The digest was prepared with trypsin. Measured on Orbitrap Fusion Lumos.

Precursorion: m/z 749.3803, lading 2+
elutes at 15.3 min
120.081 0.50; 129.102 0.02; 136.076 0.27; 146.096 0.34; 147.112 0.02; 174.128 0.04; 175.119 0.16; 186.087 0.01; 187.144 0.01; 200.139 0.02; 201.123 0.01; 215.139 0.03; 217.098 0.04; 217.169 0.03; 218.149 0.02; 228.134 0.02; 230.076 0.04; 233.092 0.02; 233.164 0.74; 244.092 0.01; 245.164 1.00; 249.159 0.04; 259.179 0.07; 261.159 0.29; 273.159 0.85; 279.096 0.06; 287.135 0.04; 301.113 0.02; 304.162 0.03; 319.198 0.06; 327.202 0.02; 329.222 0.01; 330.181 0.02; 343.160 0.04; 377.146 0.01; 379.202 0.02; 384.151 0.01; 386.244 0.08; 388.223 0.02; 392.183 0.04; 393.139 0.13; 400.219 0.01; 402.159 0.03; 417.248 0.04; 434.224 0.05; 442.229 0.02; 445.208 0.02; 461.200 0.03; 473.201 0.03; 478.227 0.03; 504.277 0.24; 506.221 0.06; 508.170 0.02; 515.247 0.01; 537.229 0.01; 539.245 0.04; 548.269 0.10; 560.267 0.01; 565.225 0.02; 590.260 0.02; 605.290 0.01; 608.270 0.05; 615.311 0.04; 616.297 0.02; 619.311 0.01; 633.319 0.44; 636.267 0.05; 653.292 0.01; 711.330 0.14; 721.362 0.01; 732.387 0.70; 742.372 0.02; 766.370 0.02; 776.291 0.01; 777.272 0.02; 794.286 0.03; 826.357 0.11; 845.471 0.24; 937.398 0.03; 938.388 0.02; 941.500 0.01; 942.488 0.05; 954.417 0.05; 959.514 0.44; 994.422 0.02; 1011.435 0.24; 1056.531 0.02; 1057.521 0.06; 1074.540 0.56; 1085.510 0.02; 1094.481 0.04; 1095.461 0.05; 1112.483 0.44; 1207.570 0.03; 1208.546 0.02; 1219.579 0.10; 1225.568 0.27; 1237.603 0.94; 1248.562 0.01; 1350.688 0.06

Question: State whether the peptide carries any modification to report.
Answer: No, there is none to report.

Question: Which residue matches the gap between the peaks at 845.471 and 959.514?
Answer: The gap comes to 114.043. The residue that fits is asparagine (N), residue mass 114.043.

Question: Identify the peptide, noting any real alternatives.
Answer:
- FLYDNLVESLER	0.99

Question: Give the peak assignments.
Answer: 120.081 is Imm-F; 136.076 is Imm-Y; 175.119 is y_1; 200.139 is int(NL-CO); 201.123 is int(SL); 228.134 is int(NL); 230.076 is int(DN); 233.164 is a_2; 261.159 is b_2; 279.096 is int(YD); 287.135 is y_2-NH3; 304.162 is y_2; 327.202 is int(NLV); 343.160 is int(DNL); 392.183 is int(LYD); 393.139 is int(YDN); 400.219 is y_3-NH3; 417.248 is y_3; 442.229 is int(DNLV); 504.277 is y_4; 506.221 is int(LYDN); 539.245 is b_4; 615.311 is y_5-H2O; 616.297 is y_5-NH3; 619.311 is y_10^2; 633.319 is y_5; 636.267 is b_5-NH3; 653.292 is b_5; 732.387 is y_6; 766.370 is b_6; 845.471 is y_7; 941.500 is y_8-H2O; 942.488 is y_8-NH3; 959.514 is y_8; 1056.531 is y_9-H2O; 1057.521 is y_9-NH3; 1074.540 is y_9; 1237.603 is y_10; 1350.688 is y_11

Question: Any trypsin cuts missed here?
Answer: No, none.